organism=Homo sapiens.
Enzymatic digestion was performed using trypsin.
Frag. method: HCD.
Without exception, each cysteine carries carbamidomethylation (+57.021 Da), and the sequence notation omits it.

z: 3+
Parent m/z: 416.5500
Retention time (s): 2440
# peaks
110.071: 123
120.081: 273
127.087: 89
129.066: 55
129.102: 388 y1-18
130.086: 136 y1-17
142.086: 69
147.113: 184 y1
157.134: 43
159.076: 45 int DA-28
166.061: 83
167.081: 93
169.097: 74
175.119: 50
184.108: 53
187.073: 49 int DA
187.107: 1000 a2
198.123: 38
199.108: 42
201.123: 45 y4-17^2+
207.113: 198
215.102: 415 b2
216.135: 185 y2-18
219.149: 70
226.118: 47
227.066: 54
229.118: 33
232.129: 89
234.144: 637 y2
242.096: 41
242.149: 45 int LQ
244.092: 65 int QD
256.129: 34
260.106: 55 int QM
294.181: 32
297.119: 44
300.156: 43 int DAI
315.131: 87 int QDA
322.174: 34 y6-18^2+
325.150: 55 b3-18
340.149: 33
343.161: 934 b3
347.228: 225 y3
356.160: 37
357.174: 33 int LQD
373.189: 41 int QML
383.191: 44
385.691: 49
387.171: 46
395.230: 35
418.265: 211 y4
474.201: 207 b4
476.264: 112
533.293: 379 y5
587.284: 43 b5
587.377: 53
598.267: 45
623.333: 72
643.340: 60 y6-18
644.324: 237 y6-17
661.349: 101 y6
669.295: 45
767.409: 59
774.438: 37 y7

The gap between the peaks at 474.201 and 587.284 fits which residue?
The interval measures 113.083 and matches leucine or isoleucine (L/I), residue mass 113.084.

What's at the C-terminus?
It is lysine (K).

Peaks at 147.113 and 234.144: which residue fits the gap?
The separation is 87.031, consistent with serine (S) at residue mass 87.032.

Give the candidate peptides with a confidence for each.
DVQMLQDAISK, 0.90

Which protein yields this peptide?
Hsp90 co-chaperone Cdc37 (CDC37, Q16543), residues 313 to 323.

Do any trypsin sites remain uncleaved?
No missed sites.

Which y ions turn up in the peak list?
y1, y2, y3, y4, y5, y6 and y7.

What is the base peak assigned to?
m/z 187.107 = a2; the first 2 residues (DV), charge 1+, minus CO.